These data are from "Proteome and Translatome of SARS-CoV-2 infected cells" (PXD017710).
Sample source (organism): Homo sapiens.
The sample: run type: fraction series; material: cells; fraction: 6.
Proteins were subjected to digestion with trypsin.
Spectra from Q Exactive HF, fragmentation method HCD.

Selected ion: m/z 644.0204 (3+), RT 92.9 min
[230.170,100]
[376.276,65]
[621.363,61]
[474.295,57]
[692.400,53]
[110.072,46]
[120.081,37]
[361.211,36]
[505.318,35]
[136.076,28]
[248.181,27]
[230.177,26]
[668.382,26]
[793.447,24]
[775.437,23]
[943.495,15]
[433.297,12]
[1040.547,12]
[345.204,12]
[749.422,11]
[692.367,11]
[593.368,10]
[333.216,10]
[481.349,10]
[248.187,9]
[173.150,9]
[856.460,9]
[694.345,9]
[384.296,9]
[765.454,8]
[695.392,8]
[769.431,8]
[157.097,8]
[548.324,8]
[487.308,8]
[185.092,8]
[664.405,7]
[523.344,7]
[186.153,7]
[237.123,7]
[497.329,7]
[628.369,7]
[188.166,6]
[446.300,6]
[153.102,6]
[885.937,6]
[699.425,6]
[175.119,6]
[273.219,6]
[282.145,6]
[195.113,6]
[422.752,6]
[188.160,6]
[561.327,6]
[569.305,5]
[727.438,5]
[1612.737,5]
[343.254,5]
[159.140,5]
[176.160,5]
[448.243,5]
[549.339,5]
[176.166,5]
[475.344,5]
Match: (+229.16)-MLFATPPSSTYEK(+229.16)
Est. probability: 0.99
Modifications: a TMT 6/10/11-plex tag on the N-terminus and a TMT 6/10/11-plex tag on K13 | Monoisotopic mass: 1929.0323 Da | Share of listed intensity explained: 66% | Species: Homo sapiens | Residues the ladder does not order: none
Peak annotations:
376.28  y1
505.32  y2
668.38  y3
769.43  y4
856.46  y5
943.50  y6
1040.55  y7
569.31  y8^2+
361.21  b1
474.30  b2
621.36  b3
692.40  b4
793.45  b5
487.31  y2-H2O
775.44  b5-H2O
333.22  a1
446.30  a2
593.37  a3
664.41  a4
765.45  a5
157.10  PS-CO internal
185.09  PS internal
195.11  PP internal
282.15  PPS internal
120.08  imm. F
136.08  imm. Y
230.17  tag ion